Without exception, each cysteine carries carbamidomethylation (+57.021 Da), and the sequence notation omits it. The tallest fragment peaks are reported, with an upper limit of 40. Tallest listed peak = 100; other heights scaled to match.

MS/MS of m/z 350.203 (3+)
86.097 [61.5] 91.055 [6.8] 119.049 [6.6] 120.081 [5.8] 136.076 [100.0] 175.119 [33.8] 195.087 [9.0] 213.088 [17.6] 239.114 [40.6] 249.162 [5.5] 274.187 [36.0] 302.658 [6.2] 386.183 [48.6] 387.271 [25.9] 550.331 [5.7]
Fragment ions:
  86.097 L/I immonium
  120.081 F immonium
  136.076 Y immonium
  175.119 y1
  239.114 b2
  274.187 y2
  386.183 b3
  387.271 y3
  550.331 y4
Proposed sequence: THFIYLVR, 0.99
Mods: none
Monoisotopic mass: 1047.5866 Da
Matched intensity: 87%
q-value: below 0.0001
Neutral mass: 1047.587 Da
Residues the ladder does not order: T1-H2

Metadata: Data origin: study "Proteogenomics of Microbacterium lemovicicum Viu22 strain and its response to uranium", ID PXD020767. organism=Microbacterium sp. LEw-1055. Sample conditions: strain: Viu22. Peptides were produced with trypsin as the protease. The peptides were measured on Q Exactive HF.